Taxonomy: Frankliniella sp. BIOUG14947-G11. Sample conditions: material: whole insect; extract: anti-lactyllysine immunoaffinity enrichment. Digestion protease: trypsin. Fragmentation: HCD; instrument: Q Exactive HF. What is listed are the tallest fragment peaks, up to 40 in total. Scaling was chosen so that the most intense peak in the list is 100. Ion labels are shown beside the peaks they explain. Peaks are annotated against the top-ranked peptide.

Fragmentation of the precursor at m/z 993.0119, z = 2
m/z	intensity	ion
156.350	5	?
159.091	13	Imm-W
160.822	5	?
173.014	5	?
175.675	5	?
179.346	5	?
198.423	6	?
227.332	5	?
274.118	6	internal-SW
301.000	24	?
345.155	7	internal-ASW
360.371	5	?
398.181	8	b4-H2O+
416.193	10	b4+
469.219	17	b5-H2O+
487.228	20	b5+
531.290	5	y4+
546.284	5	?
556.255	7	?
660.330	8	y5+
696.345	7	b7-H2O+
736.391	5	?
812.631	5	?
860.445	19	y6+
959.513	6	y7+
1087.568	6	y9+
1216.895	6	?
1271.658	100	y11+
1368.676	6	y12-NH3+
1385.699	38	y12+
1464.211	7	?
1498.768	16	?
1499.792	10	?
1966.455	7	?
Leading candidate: AASWAINPSGAVK(+72.02)EQQQK - probable, 90%
Modifications: lactylation on K13
Chemical formula: C86H137N25O29
Monoisotopic mass: 1984.0014 Da
Precursor error: +3.9 ppm
Explained intensity: 68%
Cleavages seen: 9 of 17
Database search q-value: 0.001
Observed mass: 1984.009 Da
Cleavage: one end was not made by the enzyme
Order not fixed by the main ion series: A1-W4, P8-S9, G10-A11, Q15-K18